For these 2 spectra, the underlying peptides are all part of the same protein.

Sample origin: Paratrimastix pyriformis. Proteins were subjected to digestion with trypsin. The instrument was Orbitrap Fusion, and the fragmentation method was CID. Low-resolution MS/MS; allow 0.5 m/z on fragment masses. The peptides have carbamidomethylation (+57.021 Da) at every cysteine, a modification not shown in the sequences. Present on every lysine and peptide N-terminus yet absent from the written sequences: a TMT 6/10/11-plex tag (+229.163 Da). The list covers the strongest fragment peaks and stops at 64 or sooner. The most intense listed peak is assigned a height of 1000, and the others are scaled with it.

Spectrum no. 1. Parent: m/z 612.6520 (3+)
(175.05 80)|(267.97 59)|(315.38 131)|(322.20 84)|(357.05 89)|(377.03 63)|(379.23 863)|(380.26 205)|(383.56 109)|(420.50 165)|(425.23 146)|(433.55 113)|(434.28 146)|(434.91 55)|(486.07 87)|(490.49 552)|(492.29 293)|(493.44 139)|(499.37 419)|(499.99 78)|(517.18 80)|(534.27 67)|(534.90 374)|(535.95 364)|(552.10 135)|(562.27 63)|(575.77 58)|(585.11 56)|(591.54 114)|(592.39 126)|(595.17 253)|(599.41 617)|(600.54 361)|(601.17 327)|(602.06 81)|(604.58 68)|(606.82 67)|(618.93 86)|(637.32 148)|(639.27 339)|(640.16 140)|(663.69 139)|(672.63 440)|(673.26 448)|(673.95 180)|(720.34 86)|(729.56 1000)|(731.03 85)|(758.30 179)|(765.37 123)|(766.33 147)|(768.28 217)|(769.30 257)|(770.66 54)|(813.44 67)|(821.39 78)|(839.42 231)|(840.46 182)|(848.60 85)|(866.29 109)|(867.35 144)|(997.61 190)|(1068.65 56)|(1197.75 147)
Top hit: FLFQTMAEFLGM(ox)R
Conf.: 0.99
Runners-up: none in contention
Assigned peaks:
(175.05 80) (y1)|(267.97 59) (?)|(315.38 131) (?)|(322.20 84) (y2)|(357.05 89) (?)|(377.03 63) (b1)|(379.23 863) (y3)|(380.26 205) (y3 M+1)|(383.56 109) (?)|(420.50 165) (y7^2)|(425.23 146) (?)|(433.55 113) (?)|(434.28 146) (?)|(434.91 55) (?)|(486.07 87) (y8^2)|(490.49 552) (b2 or b6-H2O^2)|(492.29 293) (y4)|(493.44 139) (?)|(499.37 419) (b6^2)|(499.99 78) (?)|(517.18 80) (?)|(534.27 67) (?)|(534.90 374) (b7^2)|(535.95 364) (?)|(552.10 135) (?)|(562.27 63) (?)|(575.77 58) (?)|(585.11 56) (?)|(591.54 114) (?)|(592.39 126) (?)|(595.17 253) (?)|(599.41 617) (b8^2)|(600.54 361) (?)|(601.17 327) (?)|(602.06 81) (?)|(604.58 68) (?)|(606.82 67) (prec-H2O^3)|(618.93 86) (?)|(637.32 148) (b3)|(639.27 339) (y5)|(640.16 140) (y5 M+1)|(663.69 139) (?)|(672.63 440) (?)|(673.26 448) (b9^2)|(673.95 180) (y11^2)|(720.34 86) (?)|(729.56 1000) (b10^2)|(731.03 85) (?)|(758.30 179) (b11^2)|(765.37 123) (b4)|(766.33 147) (?)|(768.28 217) (y6)|(769.30 257) (?)|(770.66 54) (?)|(813.44 67) (?)|(821.39 78) (y7-H2O)|(839.42 231) (y7)|(840.46 182) (?)|(848.60 85) (b5-H2O)|(866.29 109) (?)|(867.35 144) (?)|(997.61 190) (b6)|(1068.65 56) (b7)|(1197.75 147) (b8)

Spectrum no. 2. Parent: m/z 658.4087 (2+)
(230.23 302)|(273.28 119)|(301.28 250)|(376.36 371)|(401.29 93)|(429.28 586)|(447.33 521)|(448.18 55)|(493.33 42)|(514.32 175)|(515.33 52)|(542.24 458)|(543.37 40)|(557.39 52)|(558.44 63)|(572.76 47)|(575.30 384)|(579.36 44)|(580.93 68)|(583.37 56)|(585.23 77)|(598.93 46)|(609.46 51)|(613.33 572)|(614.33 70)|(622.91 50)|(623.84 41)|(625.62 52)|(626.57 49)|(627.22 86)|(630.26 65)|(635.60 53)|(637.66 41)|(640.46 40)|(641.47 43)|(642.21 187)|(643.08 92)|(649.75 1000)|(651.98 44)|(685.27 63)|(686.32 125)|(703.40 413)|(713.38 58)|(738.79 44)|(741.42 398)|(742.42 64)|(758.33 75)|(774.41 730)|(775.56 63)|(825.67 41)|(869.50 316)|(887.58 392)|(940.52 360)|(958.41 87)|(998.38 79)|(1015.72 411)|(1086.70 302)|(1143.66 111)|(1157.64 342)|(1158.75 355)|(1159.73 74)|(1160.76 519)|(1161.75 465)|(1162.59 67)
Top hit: AQLAQQAK
Conf.: 0.99
Runners-up: none in contention
Assigned peaks:
(230.23 302) (?)|(273.28 119) (a1)|(301.28 250) (b1)|(376.36 371) (y1)|(401.29 93) (a2)|(429.28 586) (b2)|(447.33 521) (y2)|(448.18 55) (y2 M+1)|(493.33 42) (?)|(514.32 175) (a3)|(515.33 52) (?)|(542.24 458) (b3)|(543.37 40) (b3 M+1)|(557.39 52) (y3-H2O)|(558.44 63) (?)|(572.76 47) (?)|(575.30 384) (y3)|(579.36 44) (?)|(580.93 68) (?)|(583.37 56) (?)|(585.23 77) (?)|(598.93 46) (?)|(609.46 51) (?)|(613.33 572) (b4)|(614.33 70) (b4 M+1)|(622.91 50) (?)|(623.84 41) (?)|(625.62 52) (?)|(626.57 49) (?)|(627.22 86) (?)|(630.26 65) (?)|(635.60 53) (?)|(637.66 41) (?)|(640.46 40) (?)|(641.47 43) (?)|(642.21 187) (?)|(643.08 92) (?)|(649.75 1000) (prec-H2O^2)|(651.98 44) (?)|(685.27 63) (?)|(686.32 125) (y4-NH3)|(703.40 413) (y4)|(713.38 58) (?)|(738.79 44) (?)|(741.42 398) (b5)|(742.42 64) (b5 M+1)|(758.33 75) (?)|(774.41 730) (y5)|(775.56 63) (y5 M+1)|(825.67 41) (?)|(869.50 316) (b6)|(887.58 392) (y6)|(940.52 360) (b7)|(958.41 87) (?)|(998.38 79) (?)|(1015.72 411) (y7)|(1086.70 302) (?)|(1143.66 111) (?)|(1157.64 342) (?)|(1158.75 355) (?)|(1159.73 74) (?)|(1160.76 519) (?)|(1161.75 465) (?)|(1162.59 67) (?)

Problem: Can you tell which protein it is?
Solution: Long chain acyl-CoA synthetase 7 (PAPYR_4193, A0ABQ8UP42).

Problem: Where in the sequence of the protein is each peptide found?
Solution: FLFQTMAEFLGMR (122-134), AQLAQQAK (901-908).

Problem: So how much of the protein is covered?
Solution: 21 of the 972 residues, or 2%.